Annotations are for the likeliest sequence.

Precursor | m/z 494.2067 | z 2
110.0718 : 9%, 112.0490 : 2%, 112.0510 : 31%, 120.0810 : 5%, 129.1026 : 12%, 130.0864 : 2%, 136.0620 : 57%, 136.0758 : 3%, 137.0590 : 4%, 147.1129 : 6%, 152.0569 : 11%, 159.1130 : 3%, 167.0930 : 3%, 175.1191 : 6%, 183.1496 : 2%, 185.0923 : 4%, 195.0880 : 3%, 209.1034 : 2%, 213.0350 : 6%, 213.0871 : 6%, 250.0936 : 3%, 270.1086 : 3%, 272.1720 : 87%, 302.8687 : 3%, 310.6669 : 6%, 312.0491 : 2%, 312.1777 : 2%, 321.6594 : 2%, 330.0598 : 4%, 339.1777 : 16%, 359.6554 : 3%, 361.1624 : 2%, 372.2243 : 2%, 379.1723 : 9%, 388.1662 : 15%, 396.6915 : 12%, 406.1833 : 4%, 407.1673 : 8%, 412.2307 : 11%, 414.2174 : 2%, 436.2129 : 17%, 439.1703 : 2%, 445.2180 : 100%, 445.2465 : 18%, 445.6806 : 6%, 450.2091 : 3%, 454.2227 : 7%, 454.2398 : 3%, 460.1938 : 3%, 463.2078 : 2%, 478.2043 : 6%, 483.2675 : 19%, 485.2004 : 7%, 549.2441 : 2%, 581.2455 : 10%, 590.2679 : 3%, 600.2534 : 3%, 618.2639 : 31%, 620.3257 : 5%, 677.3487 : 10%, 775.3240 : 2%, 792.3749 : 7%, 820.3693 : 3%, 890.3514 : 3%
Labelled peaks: {"110.0718": "Imm-H", "167.0930": "internal GH-CO", "175.1191": "y1", "185.0923": "a2", "195.0880": "internal GH", "209.1034": "internal HA", "213.0871": "b2", "270.1086": "b3", "272.1720": "y2", "310.6669": "y6-H3PO4²⁺", "339.1777": "y7-H3PO4²⁺", "359.6554": "y6²⁺", "379.1723": "a4", "388.1662": "y7²⁺", "396.6915": "y8-H3PO4²⁺", "407.1673": "b4", "412.2307": "y4-H3PO4", "439.1703": "y3", "445.2180": "parent-H3PO4²⁺", "445.6806": "y8²⁺", "450.2091": "a5", "460.1938": "b5-H2O", "478.2043": "b5", "483.2675": "y5-H3PO4", "485.2004": "parent-H2O²⁺", "549.2441": "b6", "581.2455": "y5", "618.2639": "b7-H3PO4", "620.3257": "y6-H3PO4", "677.3487": "y7-H3PO4", "775.3240": "y7", "792.3749": "y8-H3PO4", "890.3514": "y8"}
Possible identities: {"PDGHAAS[Phospho]PR": 0.99}
PTMs: phosphorylation on S7
Calculated mass: 986.3971 Da
Precursor error: +1.8 ppm
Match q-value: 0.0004
Protein: Calmodulin-regulated spectrin-associated protein 3 (CAMSAP3, Q9P1Y5)
Protein positions: 328-336
Protein's organism: Homo sapiens
Observed mass: 986.399 Da
Specificity: one end was not made by the enzyme
Order taken from the database: none

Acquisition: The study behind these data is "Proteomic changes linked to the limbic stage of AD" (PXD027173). Species: Homo sapiens. Conditions of this sample: material: brain tissue, entorhinal cortex; clinical group: Alzheimer's disease (Braak stage III-IV); extract: Fe(III)-IMAC phosphopeptide enrichment. For digestion, trypsin was used. The instrument in this experiment was Q Exactive HF; ions were fragmented by HCD.